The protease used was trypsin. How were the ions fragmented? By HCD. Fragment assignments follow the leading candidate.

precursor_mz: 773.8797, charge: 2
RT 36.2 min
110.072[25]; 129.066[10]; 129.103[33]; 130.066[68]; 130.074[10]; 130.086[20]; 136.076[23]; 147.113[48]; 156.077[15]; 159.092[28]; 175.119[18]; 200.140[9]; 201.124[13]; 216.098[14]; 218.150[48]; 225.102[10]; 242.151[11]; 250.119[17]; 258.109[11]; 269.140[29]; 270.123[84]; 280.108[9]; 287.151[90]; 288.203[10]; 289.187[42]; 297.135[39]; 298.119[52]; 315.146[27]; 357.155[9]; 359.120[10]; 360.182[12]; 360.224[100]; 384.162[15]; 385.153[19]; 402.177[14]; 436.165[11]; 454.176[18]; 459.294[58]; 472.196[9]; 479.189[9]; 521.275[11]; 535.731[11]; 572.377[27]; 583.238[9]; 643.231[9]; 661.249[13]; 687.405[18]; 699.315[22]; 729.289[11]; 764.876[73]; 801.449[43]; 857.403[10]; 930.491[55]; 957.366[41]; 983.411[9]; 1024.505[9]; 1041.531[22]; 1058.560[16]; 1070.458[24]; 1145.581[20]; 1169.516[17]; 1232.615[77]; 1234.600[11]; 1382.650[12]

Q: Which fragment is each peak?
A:
mz,ion
147.113,y1
218.150,y2
289.187,y3
360.224,y4
459.294,y5
572.377,y6
687.405,y7
801.449,y8
930.491,y9
1145.581,y11
1232.615,y12
315.146,b2
402.177,b3
129.103,y1-H2O
130.086,y1-NH3
200.140,y2-H2O
201.124,y2-NH3
1041.531,y10-NH3
297.135,b2-H2O
298.119,b2-NH3
385.153,b3-NH3
729.289,b6-NH3
957.366,b8-H2O
1070.458,b9-H2O
1169.516,b10-H2O
287.151,a2
764.876,parent-H2O(2+)
216.098,SQ internal
242.151,VAA internal
258.109,QE internal
359.120,END internal
159.092,imm W

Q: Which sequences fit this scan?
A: QWSSQENDIVAAAK
Probability: 0.99

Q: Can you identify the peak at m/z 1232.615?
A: Peak at m/z 1232.615, assigned y12: the last 12 residues (SSQENDIVAAAK), charge 1+.

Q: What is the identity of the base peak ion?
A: Peak at m/z 360.224, assigned y4: the last 4 residues (AAAK), charge 1+.

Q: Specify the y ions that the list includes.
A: y1, y2, y3, y4, y5, y6, y7, y8, y9, y11 and y12.

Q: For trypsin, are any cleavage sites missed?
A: Count: 0.